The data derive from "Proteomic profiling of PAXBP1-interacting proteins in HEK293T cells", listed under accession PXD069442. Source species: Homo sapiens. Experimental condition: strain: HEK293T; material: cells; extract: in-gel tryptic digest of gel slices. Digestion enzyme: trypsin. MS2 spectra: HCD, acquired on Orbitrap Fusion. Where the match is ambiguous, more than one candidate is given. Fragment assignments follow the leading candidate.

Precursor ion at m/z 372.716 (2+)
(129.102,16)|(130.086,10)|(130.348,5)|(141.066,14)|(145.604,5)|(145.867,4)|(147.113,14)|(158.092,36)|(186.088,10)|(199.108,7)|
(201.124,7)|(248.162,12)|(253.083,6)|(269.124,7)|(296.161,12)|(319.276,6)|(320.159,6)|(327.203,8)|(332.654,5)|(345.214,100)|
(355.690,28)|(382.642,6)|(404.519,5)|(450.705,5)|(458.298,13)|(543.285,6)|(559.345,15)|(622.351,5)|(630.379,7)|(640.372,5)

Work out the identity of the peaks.
147.113  y1 +K
248.162  y2 +T
345.214  y3 +P
458.298  y4 +I
559.345  y5 +T
630.379  y6 +A
186.088  b2 +NA
129.102  y1-H2O
130.086  y1-NH3
327.203  y3-H2O
269.124  b3-H2O
158.092  a2
199.108  internal-PT

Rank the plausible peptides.
- NATIPTK, 99%

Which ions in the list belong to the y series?
y1, y2, y3, y4, y5 and y6.

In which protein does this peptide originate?
Heat shock 70 kDa protein 6 (HSPA6, P17066), residues 419 to 425.

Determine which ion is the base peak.
The ion observed at m/z 345.214 is y3. It represents the last 3 residues (PTK), charge 1+.